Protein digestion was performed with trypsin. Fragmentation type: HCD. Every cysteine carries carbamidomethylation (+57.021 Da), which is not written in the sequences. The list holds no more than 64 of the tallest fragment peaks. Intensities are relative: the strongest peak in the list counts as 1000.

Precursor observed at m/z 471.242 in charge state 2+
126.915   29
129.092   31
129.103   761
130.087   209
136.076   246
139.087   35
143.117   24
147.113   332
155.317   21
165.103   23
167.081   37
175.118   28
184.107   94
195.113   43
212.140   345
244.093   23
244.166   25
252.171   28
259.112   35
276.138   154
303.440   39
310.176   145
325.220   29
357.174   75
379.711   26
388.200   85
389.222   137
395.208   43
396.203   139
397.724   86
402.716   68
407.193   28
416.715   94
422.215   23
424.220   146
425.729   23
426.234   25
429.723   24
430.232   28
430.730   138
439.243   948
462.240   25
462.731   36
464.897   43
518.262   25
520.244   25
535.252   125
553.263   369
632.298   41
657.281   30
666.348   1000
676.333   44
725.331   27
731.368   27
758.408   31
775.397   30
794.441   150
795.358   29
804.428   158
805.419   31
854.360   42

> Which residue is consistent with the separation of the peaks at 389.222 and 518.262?
The interval measures 129.040 and matches glutamate (E), residue mass 129.043.

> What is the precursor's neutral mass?
The value is 940.469 Da, the product of (m/z − 1.00728) and 2.

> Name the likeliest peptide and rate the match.
M[+15.9949]KIENYK
Match probability: 99%

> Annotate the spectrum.
y5: 666.35
precursor-CH4SO++: 439.24
y1-H2O: 129.10
y4: 553.26
b2-CH4SO: 212.14
y1: 147.11
imm Y: 136.08
y1-NH3: 130.09
b2: 276.14
y6: 794.44
y3: 424.22
y2: 310.18
b3: 389.22
y4-H2O: 535.25
y6++: 397.72
int(IEN): 357.17
b5: 632.30
precursor-NH3++: 462.73
b2-NH3: 259.11
b6: 795.36
y3-NH3: 407.19
b6-CH4SO: 731.37
precursor-H2O++: 462.24
b4: 518.26
int(EN): 244.09

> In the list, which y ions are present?
y1, y2, y3, y4, y5 and y6.

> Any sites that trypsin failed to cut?
Yes: after K2 (1 in all).

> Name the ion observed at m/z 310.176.
Peak at m/z 310.176, assigned y2: the last 2 residues (YK), charge 1+.

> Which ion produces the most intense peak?
The identity of the m/z 666.348 peak is y5: the last 5 residues (IENYK), charge 1+.